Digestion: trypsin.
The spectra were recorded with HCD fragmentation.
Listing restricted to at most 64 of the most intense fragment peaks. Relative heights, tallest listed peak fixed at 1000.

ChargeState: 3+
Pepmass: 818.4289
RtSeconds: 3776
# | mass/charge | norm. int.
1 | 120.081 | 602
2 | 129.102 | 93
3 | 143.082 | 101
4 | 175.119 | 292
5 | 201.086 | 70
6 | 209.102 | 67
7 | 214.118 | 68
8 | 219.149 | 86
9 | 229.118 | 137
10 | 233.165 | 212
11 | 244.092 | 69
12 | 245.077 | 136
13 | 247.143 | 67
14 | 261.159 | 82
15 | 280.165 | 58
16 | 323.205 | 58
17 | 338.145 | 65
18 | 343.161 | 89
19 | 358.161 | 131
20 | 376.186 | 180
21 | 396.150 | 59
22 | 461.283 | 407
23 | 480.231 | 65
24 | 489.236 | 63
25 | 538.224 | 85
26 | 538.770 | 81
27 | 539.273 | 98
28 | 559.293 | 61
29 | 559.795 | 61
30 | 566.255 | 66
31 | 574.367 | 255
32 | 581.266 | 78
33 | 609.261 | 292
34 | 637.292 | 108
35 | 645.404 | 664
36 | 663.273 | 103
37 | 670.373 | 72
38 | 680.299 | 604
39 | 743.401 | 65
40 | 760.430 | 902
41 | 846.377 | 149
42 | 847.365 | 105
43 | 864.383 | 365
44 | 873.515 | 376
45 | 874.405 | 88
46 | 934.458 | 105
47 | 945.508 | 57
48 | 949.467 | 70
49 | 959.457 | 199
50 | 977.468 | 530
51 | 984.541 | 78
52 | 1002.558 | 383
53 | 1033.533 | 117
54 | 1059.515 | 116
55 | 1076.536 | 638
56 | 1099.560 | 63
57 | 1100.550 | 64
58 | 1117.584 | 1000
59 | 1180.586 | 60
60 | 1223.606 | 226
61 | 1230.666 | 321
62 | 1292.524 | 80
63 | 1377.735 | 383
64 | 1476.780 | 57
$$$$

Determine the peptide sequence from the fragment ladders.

Neutral mass 2452.265 Da (precursor m/z 818.4289, 3+).

Stepping through the y ions from the C-terminus, beginning from water plus a proton (19.018):
y1 175.119: +156.101 = R
y? 461.283: +286.164 = unidentified residues
y? 574.367: +113.084 = L/I
y? 645.404: +71.037 = A
y? 760.430: +115.026 = D
y? 873.515: +113.085 = L/I
y? 1002.558: +129.043 = E
y? 1117.584: +115.026 = D
y? 1230.666: +113.082 = L/I
y? 1377.735: +147.069 = F
The last y ion falls 1075.54 short of MH+, which corresponds to unidentified residues

b-ion series, N-terminus onward, starting at 1.007 (a proton):
b? 143.082: +142.075 = tentatively A + A
b? 214.118: +71.036 = A
b? 343.161: +129.043 = E
b? 609.261: +266.100 = possibly E + H (order not shown)
b? 680.299: +71.038 = A
b? 864.383: +184.084 = possibly P + S (order not shown)
b? 977.468: +113.085 = L/I
b? 1076.536: +99.068 = V
b? 1223.606: +147.070 = F

These singly charged ions give only part of the sequence: <142.075>AE<266.100>A<184.084>LVFLDELDAL<286.164>R. I and L are not distinguished.

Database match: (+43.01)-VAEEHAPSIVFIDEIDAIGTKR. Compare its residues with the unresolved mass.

142.075: (+43.01)-V, 142.074 by calculation
266.100: EH, 266.102 by calculation
184.084: PS, 184.085 by calculation
286.164: GTK, 286.164 by calculation
Total: 2452.260 Da calculated, 2452.265 Da from the precursor.

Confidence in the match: 99%
Identified fragments: F immonium 120.081, b1+ 143.082, y1+ 175.119, internal AE 201.086, internal HA 209.102, b2+ 214.118, internal VF-CO 219.149, internal ID 229.118, internal FI-CO 233.165, internal DE 245.077, internal VF 247.143, internal FI 261.159, y6++ 323.205, internal EHA 338.145, b3+ 343.161, internal IDE 358.161, internal FID 376.186, internal EEH 396.150, y4+ 461.283, b9-H2O++ 480.231, b9++ 489.236, b10++ 538.770, b10++ isotope 539.273, y10++ 559.293, y10++ isotope 559.795, y5+ 574.367, a5+ 581.266, b5+ 609.261, y6+ 645.404, b6+ 680.299, y7-NH3+ 743.401, y7+ 760.430, b8-H2O+ 846.377, b8+ 864.383, y8+ 873.515, a9+ 949.467, b9-H2O+ 959.457, b9+ 977.468, y9-H2O+ 984.541, y9+ 1002.558, b10+ 1076.536, y10-NH3+ 1100.550, y10+ 1117.584, b11+ 1223.606, y11+ 1230.666, y12+ 1377.735